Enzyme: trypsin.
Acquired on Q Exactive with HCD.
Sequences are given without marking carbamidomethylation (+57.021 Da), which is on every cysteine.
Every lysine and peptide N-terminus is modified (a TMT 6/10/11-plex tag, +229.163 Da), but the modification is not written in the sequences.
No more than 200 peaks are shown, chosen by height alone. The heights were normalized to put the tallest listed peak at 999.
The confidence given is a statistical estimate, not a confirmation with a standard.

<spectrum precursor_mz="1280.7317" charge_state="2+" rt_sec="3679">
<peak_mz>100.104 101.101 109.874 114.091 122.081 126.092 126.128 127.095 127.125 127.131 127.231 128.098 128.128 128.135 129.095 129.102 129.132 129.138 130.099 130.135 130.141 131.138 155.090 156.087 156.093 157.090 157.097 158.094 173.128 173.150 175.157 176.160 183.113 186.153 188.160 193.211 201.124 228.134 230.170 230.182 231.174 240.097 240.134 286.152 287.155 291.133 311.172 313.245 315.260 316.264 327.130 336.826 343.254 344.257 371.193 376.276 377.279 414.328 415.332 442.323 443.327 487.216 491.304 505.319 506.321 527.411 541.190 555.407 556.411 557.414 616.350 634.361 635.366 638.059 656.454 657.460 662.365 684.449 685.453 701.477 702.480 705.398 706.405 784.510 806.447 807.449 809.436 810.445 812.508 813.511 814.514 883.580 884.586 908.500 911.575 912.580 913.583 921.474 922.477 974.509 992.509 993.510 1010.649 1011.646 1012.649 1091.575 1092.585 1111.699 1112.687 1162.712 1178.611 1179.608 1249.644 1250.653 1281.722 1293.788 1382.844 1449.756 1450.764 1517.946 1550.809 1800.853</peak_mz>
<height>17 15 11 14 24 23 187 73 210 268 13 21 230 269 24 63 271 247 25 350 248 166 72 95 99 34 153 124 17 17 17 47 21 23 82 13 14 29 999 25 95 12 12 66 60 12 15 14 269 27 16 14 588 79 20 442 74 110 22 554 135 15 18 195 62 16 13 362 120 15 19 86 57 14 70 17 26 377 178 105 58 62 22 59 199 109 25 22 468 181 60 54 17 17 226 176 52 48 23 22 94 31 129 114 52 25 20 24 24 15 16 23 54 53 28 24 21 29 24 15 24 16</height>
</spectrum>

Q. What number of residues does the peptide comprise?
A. It has 20 residues.

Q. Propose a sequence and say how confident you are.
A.
  LVLEQVVTSIASVADTAEEK | 0.99

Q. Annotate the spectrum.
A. cleaved tag 230.17, b1 343.25, b2 442.32, b5 812.51, y1 376.28, b4 684.45, b3 555.41, tag reporter 130.14, tag reporter 129.13, a1 315.26, tag reporter 128.14, tag reporter 127.13, tag reporter 130.14, tag reporter 129.14, tag reporter 128.13, b6 911.58, tag reporter 127.13, y5 806.45, y2 505.32, tag reporter 126.13, b5 isotope 813.51, b4 isotope 685.45, b6 isotope 912.58, tag reporter 131.14, b2 isotope 443.33, b7 1010.65, b3 isotope 556.41, b7 isotope 1011.65, a2 414.33, y5 isotope 807.45, cleaved tag isotope 231.17, y7 992.51, y3 634.36, b1 isotope 344.26, y1 isotope 377.28, a4 656.45, y2 isotope 506.32, y4 705.40, b5 2nd isotope 814.51, a5 784.51, y3 isotope 635.37, a6 883.58, y10 1249.64, y10 isotope 1250.65, b6 2nd isotope 913.58, b7 2nd isotope 1012.65, y6 921.47, y7 isotope 993.51, y12 1449.76, internal-QV 228.13, a1 isotope 316.26, y8 1091.58, b8 1111.70, y13 1550.81, b10-H2O 1293.79, y12 isotope 1450.76, y6 isotope 922.48, y9 isotope 1179.61, a2 isotope 415.33, y4 isotope 706.41, internal-VT-H2O 183.11, b11 1382.84, internal-LEQ 371.19, y8 isotope 1092.59, y3-H2O 616.35, internal-VT-CO 173.13, a6 isotope 884.59, a4 isotope 657.46, y9 1178.61, a3 527.41, b3 2nd isotope 557.41, internal-VT 201.12

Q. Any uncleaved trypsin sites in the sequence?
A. No missed sites.

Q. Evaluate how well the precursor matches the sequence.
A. By calculation the m/z is 1280.7279, which means an error of +2.9 ppm.